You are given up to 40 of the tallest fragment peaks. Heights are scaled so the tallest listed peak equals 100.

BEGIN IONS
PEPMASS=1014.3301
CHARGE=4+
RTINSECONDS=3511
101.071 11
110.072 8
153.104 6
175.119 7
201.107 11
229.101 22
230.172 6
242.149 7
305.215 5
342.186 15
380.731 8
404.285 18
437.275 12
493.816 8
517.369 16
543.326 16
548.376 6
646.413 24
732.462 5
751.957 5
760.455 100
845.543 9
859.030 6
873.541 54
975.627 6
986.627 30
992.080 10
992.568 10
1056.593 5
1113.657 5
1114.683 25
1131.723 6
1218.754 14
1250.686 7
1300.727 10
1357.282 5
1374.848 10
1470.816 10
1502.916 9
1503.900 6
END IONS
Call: [+304.2071]-VLENILQPMIVSGMLEHETIQGVSGVK[+304.2071]PTGLR (prob. 0.99)
Modifications: a TMTpro tag on the N-terminus and a TMTpro tag on K27 | Chemical formula: C167[13C]14H307N43[15N]4O52S2 | Precursor error: +7.3 ppm | Intensity explained: 85% | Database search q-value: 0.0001 | From protein: Unconventional myosin-Va (Myo5a, Q99104) | Residues: 1614-1645 | Protein's organism: Mus musculus | Precursor neutral mass: 4053.291 Da
Matched peaks: b4+ = 760.455, b5+ = 873.541, b6+ = 986.627, b7+ = 1114.683, b3+ = 646.413, internal PM = 229.101, b1+ = 404.285, b2+ = 517.369, y5+ = 543.326, internal PMI = 342.186, y9+ = 1218.754, imm(Q) = 101.071, internal PM-CO = 201.107, y25++ = 1470.816, y11+ = 1374.848, y16++ = 992.080, a5+ = 845.543, y12+ = 1502.916, imm(H) = 110.072, y1+ = 175.119, y21++ = 1250.686, internal LQ = 242.149, y6+ = 975.627, y14++ = 859.030, y8+ = 1131.723, y17++ = 1056.593, a4+ = 732.462, y12++ = 751.957, whole tag = 305.215

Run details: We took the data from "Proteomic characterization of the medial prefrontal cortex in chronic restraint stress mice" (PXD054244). The biological source of the sample is Mus musculus. Recorded for this sample: material: medial prefrontal cortex. Protease used: trypsin. Acquired on Orbitrap Fusion Lumos.